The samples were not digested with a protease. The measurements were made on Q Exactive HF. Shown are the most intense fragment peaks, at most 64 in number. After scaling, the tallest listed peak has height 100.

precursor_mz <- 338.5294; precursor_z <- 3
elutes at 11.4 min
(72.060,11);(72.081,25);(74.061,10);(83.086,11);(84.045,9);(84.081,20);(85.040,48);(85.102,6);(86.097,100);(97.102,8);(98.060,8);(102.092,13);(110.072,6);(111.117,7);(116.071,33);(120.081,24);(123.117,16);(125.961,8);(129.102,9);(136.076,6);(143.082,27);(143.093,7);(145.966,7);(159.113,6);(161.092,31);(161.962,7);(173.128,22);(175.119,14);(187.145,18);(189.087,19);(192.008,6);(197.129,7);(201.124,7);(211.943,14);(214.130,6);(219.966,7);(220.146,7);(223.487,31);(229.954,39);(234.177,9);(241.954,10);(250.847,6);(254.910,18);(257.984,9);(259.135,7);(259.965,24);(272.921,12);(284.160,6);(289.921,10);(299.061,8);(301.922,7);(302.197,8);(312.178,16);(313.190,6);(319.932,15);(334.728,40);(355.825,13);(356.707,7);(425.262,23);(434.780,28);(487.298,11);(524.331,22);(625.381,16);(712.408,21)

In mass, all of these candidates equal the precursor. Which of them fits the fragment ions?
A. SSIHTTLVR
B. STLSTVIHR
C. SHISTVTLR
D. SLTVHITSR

B - STLSTVIHR. Matches among the b and y ions: 1 for A, 9 for B, 1 for C and 4 for D.

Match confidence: secure
Annotation: 72.081 (V immonium) | 74.061 (T immonium) | 86.097 (L/I immonium) | 110.072 (H immonium) | 161.092 (a_2+) | 175.119 (y_1+) | 189.087 (b_2+) | 284.160 (b_3-H2O+) | 312.178 (y_2+) | 313.190 (y_5++) | 356.707 (y_6++) | 425.262 (y_3+) | 524.331 (y_4+) | 625.381 (y_5+) | 712.408 (y_6+)